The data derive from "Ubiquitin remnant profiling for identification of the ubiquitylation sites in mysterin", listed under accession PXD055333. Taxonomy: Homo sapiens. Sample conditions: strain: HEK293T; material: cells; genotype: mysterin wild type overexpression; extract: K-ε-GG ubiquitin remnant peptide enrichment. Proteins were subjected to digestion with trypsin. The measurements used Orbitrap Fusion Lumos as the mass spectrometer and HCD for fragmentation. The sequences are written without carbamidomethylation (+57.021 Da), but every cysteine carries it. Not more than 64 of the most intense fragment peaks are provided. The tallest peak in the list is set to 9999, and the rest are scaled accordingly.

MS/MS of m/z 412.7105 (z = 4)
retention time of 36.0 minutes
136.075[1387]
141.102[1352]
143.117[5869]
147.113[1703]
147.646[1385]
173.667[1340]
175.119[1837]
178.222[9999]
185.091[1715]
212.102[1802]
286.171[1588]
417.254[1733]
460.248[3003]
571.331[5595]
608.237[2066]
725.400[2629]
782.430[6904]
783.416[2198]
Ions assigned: 175.119 (y1); 286.171 (y4²⁺); 417.254 (y2); 460.248 (y7²⁺); 571.331 (y4); 782.430 (y6)
Potential peptides:
* AGIQTEEHPNPGK[+114.0429]R [90%]
Modified residues: a diglycine remnant of ubiquitin on K13
Calculated monoisotopic mass: 1646.8125 Da
Explained intensity: 38%
Bonds covered: 5 of 13
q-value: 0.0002
Organism: Homo sapiens
Order taken from the database: A1-E7, P9-N10, P11-G12